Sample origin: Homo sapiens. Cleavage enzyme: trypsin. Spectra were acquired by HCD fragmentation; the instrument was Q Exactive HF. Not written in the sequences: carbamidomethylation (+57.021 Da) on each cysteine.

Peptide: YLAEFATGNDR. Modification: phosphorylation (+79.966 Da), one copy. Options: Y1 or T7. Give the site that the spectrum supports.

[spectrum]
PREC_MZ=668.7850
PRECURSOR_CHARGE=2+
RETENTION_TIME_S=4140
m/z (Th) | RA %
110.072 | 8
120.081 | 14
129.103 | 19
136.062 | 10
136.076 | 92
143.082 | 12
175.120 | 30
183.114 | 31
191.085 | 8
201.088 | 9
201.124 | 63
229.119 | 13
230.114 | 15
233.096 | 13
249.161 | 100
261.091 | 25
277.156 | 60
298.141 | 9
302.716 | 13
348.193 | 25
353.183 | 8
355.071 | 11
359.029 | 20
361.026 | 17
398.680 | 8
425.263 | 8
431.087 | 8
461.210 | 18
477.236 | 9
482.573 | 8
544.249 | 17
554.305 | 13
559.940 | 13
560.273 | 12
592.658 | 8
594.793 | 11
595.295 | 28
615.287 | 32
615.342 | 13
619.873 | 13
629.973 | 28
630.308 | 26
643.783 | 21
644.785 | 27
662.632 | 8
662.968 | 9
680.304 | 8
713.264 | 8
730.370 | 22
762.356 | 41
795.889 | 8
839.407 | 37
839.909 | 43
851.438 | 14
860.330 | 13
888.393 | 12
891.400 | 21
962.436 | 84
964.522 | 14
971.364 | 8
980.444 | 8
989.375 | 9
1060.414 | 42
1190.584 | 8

The observation of b2 at 277.156, b3 at 348.193 and y9 at 1060.414 is consistent with T7 and inconsistent with Y1. Result: site T7, YLAEFAT[Phospho]GNDR.

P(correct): 99%
Fragment matches: 175.12 = y1 +R; 461.21 = y4 +GND; 713.26 = y6 +AT[Phospho]; 860.33 = y7 +F; 989.38 = y8 +E; 1060.41 = y9 +A; 277.16 = b2 +YL; 348.19 = b3 +A; 477.24 = b4 +E; 544.25 = y5-H3PO4; 615.29 = y6-H3PO4; 762.36 = y7-H3PO4; 891.40 = y8-H3PO4; 971.36 = y8-H2O; 962.44 = y9-H3PO4; 249.16 = a2; 201.09 = internal AE; 120.08 = imm F; 136.08 = imm Y